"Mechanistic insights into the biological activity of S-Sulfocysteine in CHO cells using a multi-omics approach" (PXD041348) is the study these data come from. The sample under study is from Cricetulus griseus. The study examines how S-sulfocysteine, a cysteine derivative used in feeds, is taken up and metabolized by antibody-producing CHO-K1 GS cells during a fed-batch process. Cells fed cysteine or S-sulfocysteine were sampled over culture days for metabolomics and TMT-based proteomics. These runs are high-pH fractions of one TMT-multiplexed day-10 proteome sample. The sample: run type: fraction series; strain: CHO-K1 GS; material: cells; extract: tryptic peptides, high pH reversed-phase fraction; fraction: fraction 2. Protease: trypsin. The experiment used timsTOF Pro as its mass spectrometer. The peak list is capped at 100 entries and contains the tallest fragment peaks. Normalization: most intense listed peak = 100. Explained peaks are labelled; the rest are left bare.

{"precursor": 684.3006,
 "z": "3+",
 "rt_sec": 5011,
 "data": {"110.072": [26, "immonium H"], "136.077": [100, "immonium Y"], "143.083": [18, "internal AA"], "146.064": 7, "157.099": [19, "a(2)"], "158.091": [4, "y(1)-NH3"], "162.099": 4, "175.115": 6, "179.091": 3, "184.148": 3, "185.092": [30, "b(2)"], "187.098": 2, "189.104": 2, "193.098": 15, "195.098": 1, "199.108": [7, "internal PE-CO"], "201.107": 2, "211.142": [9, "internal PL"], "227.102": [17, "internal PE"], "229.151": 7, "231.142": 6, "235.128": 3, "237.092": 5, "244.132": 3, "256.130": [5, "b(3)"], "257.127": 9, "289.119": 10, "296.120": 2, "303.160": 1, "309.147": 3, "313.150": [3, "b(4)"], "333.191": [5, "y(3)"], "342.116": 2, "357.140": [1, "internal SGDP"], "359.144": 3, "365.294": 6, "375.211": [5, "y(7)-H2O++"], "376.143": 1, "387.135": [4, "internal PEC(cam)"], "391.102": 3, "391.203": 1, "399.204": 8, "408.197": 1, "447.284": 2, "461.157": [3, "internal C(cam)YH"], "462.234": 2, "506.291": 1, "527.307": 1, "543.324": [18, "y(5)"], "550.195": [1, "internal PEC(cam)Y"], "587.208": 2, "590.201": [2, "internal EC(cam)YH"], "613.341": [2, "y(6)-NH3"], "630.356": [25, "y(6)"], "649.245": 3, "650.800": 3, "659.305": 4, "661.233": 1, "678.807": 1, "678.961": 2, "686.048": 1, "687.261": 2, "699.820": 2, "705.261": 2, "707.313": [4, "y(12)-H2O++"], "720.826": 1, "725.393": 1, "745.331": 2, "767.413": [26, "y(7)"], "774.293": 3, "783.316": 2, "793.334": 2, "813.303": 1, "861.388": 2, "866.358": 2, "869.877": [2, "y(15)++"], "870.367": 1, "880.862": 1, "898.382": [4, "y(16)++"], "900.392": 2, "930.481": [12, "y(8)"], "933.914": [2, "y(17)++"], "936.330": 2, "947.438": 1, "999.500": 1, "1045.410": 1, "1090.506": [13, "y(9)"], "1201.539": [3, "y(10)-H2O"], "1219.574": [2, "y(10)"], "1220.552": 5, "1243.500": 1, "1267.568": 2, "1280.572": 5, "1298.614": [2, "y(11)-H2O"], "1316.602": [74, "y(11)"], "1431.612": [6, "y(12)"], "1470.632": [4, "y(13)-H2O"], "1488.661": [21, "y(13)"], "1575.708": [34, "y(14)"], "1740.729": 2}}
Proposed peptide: (ac)-AAAGYSGDPEC(cam)YHSPLASR (99%)
PTMs: acetylation on the N-terminus and carbamidomethylation on C11 | Calculated mass: 2049.8851 Da | Mass error: -2.5 ppm | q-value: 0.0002 | Observed mass: 2049.880 Da